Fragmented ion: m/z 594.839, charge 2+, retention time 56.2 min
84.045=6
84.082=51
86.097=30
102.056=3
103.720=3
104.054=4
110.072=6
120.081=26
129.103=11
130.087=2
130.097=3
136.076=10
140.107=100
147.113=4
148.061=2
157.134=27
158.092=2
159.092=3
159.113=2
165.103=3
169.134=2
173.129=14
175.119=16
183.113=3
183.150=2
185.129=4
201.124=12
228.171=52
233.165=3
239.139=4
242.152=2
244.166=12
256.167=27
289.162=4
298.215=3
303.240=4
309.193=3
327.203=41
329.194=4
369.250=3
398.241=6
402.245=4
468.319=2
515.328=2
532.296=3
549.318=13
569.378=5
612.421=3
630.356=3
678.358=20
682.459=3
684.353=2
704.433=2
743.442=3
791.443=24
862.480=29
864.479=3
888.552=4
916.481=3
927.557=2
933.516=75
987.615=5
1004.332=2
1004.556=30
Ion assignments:
  933.52 y8
  228.17 a2
  327.20 b3
  86.10 imm(L/I)
  1004.56 y9
  862.48 y7
  157.13 a1
  256.17 b2
  120.08 imm(F)
  791.44 y6
  678.36 y5
  175.12 y1
  549.32 y4
  84.05 imm(E-H2O)
  398.24 b4
  239.14 b2-NH3
  289.16 y2
  402.25 y3
  185.13 int(AL)
  102.06 imm(E)
  309.19 b3-H2O
  158.09 y1-NH3
Rank 1: K(prop)AAALEFLNR [0.70]; (prop)-KAAALEFLNR [0.20]

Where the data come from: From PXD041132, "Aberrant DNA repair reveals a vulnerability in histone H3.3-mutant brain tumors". organism=Homo sapiens. Recorded for this sample: strain: U2OS; material: cells (histone gel bands from total extract). Enzyme used for proteolysis: trypsin. Instrument: Q Exactive HF, HCD.